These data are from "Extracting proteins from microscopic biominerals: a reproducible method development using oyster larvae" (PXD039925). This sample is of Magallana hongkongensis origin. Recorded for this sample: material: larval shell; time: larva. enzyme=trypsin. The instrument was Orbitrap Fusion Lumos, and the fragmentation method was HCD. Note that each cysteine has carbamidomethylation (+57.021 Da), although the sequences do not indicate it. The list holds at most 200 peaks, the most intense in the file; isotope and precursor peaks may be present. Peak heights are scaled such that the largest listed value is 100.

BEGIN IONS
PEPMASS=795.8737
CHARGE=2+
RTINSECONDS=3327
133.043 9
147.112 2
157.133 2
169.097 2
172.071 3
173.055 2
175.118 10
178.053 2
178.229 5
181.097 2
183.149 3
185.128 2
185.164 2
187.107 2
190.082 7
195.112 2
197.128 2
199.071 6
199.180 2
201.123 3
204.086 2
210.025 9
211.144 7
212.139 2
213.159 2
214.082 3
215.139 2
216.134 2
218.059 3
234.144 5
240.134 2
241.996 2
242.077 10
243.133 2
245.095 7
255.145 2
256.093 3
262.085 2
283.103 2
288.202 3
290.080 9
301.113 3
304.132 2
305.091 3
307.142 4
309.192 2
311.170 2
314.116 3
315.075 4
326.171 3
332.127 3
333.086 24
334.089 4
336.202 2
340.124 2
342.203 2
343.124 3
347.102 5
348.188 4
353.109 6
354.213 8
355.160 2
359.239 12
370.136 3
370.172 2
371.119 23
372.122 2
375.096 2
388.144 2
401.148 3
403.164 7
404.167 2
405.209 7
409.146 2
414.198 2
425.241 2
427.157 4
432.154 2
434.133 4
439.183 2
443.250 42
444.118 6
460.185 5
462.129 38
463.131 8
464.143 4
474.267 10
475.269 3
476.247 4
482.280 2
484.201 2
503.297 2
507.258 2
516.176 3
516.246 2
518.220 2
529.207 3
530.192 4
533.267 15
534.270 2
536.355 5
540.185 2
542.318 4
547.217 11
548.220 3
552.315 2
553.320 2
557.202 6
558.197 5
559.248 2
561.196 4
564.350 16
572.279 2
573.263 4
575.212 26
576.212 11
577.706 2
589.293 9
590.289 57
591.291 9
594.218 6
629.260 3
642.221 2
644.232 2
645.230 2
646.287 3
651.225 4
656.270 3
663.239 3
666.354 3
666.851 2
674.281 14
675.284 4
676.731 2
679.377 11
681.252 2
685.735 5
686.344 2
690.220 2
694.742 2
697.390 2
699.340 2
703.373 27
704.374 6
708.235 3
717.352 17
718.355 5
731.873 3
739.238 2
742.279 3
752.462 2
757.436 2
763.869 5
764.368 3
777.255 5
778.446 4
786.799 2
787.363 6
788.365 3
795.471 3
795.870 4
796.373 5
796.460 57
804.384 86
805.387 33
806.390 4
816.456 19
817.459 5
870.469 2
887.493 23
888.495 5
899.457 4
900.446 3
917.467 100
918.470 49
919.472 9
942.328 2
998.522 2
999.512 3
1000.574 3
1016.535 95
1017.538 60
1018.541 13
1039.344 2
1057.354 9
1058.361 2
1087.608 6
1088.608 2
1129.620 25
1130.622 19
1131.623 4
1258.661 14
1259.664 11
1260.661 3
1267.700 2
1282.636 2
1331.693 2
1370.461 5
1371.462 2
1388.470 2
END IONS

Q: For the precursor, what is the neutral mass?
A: It is 1589.733 Da, since (m/z − 1.00728) × 2 gives that value.

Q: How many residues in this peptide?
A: The peptide has 14 residues.

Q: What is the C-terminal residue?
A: Arginine, i.e. R.

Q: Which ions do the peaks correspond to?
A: 175.12 [y1+ +R], 288.20 [y2+ +I], 359.24 [y3+ +A], 474.27 [y4+ +D], 589.29 [y5+ +D], 717.35 [y6+ +Q], 804.38 [y7+ +S], 917.47 [y8+ +L], 1016.54 [y9+ +V], 1129.62 [y10+ +I], 1258.66 [y11+ +E], 173.06 [b2+ +N[Deamidated]G], 333.09 [b3+ +C], 462.13 [b4+ +E], 575.21 [b5+ +I], 674.28 [b6+ +V], 787.36 [b7+ +L], 699.34 [y6-H2O+], 899.46 [y8-H2O+], 900.45 [y8-NH3+], 998.52 [y9-H2O+], 999.51 [y9-NH3+], 315.08 [b3-H2O+], 444.12 [b4-H2O+], 557.20 [b5-H2O+], 656.27 [b6-H2O+], 305.09 [a3+], 434.13 [a4+], 547.22 [a5+], 646.29 [a6+], 795.87 [p++], 157.13 [int. AI-CO], 185.13 [int. AI], 185.16 [int. IV-CO], 201.12 [int. LS], 213.16 [int. IV], 215.14 [int. EI-CO], 218.06 [int. GC], 243.13 [int. EI], 262.09 [int. CE-CO], 290.08 [int. CE], 342.20 [int. EIV], 347.10 [int. GCE], 403.16 [int. CEI], 460.19 [int. GCEI], 133.04 [imm C(cam)], 334.09 [b3+ 13C], 404.17 [int. CEI 13C], 463.13 [b4+ 13C], 475.27 [y4+ 13C], 548.22 [a5+ 13C], 576.21 [b5+ 13C], 675.28 [b6+ 13C], 718.36 [y6+ 13C], 788.37 [b7+ 13C], 796.37 [p++ 13C], 805.39 [y7+ 13C], 806.39 [y7+ 13C2], 918.47 [y8+ 13C], 919.47 [y8+ 13C2], 1017.54 [y9+ 13C], 1018.54 [y9+ 13C2], 1130.62 [y10+ 13C], 1131.62 [y10+ 13C2], 1259.66 [y11+ 13C], 1260.66 [y11+ 13C2]

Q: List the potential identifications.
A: N[Deamidated]GCEIVLSQDDAIR - 99%

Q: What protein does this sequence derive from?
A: Uncharacterized protein (A0A8W8KRY8, Magallana gigas), residues 230 to 243; number of other genes with the same peptide: 1.